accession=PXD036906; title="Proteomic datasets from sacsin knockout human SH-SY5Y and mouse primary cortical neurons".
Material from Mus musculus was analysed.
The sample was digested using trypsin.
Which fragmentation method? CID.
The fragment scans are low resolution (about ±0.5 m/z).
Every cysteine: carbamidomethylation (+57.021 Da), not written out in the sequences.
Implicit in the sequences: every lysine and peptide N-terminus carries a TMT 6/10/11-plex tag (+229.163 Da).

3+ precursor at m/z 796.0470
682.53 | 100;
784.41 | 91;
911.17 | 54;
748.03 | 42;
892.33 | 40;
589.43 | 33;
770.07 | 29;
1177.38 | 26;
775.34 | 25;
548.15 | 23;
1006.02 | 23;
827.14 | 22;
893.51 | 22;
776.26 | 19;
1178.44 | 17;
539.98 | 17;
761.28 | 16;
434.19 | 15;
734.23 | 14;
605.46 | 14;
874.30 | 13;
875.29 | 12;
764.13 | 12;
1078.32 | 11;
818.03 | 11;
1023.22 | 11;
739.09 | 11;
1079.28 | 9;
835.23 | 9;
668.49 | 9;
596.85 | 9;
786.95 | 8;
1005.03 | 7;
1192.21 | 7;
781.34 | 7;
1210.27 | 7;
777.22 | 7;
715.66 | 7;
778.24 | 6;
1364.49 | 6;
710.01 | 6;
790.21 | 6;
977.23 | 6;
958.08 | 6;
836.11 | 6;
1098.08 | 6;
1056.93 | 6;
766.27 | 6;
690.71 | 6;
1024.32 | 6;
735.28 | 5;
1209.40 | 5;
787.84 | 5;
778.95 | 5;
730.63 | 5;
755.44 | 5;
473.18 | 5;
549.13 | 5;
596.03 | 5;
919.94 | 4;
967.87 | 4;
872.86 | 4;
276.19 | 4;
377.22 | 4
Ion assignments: 682.53 -> b10++ | 911.17 -> b14-H2O++ | 748.03 -> y13++ or b11++ | 892.33 -> y8 or b6 | 589.43 -> b9++ | 1177.38 -> b9 | 548.15 -> y5 | 827.14 -> b13++ | 1178.44 -> b9 isotope | 434.19 -> y4 | 734.23 -> y6 | 605.46 -> y10++ | 874.30 -> b6-H2O or y8-H2O | 1078.32 -> b8 | 818.03 -> b13-H2O++ | 1023.22 -> y9 | 1079.28 -> b8 isotope | 835.23 -> y7 | 836.11 -> y7 isotope | 1024.32 -> y9 isotope | 735.28 -> y6 isotope | 1209.40 -> y10 | 549.13 -> y5 isotope | 919.94 -> b14++ | 967.87 -> b15-H2O++ | 276.19 -> y2 | 377.22 -> y3
Shortlist: {"LGQGCFGEVWMGTWNGTTR": 0.99}
Chemical formula: C102[13C]4H157N28[15N]O30S2; Theoretical neutral mass: 2385.1197 Da; Explained intensity: 54%; Taxon: Mus musculus; Precursor neutral mass: 2385.119 Da; Order taken from the database: L1-E8, M11-G12, T18-R19